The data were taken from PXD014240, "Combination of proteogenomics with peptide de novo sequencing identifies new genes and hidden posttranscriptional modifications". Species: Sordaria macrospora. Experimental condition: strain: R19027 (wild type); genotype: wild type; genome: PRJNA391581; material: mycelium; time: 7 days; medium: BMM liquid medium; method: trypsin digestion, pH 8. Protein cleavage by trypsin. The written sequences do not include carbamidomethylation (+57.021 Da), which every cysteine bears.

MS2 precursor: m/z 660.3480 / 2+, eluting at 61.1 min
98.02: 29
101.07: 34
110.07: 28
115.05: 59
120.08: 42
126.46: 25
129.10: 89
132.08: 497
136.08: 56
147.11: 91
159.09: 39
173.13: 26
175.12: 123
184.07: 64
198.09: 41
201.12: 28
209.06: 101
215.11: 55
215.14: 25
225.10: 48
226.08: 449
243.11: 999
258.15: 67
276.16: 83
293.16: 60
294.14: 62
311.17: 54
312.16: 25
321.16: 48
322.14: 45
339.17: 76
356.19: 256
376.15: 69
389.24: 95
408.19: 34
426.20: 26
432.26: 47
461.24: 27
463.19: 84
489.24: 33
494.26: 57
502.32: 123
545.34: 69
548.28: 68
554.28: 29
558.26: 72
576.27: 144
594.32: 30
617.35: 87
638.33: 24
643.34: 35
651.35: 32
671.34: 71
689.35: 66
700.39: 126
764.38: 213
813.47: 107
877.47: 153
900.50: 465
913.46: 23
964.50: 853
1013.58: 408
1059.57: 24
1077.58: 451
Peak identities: y1 = 147.11, y2 = 276.16, y3 = 389.24, y4 = 502.32, y5 = 617.35, y6 = 764.38, y7 = 877.47, y8 = 964.50, y9 = 1077.58, b2 = 243.11, b3 = 356.19, y1-H2O = 129.10, y2-H2O = 258.15, y6-CH4SO = 700.39, y7-CH4SO = 813.47, y8-CH4SO = 900.50, y9-CH4SO = 1013.58, y9-H2O = 1059.57, y10-H2O++ = 594.32, b2-H2O = 225.10, b2-NH3 = 226.08, b3-NH3 = 339.17, b4-NH3 = 426.20, a2 = 215.11, precursor-H2O++ = 651.35, internal IS-CO = 173.13, internal IS = 201.12, internal IM(ox)D = 376.15, internal ISIM(ox) = 461.24, internal SIM(ox)D = 463.19, Imm-Q = 101.07
Peptide: NQISIM(ox)DLIEK
Chance of being right: 99%
Close rivals: -
Mods: oxidation on M6 | Monoisotopic mass: 1318.6803 Da | Mass error: +0.9 ppm | Share of listed intensity explained: 72% | Cleavages seen: 9 of 10 | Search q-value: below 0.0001 | Order taken from the database: N1-Q2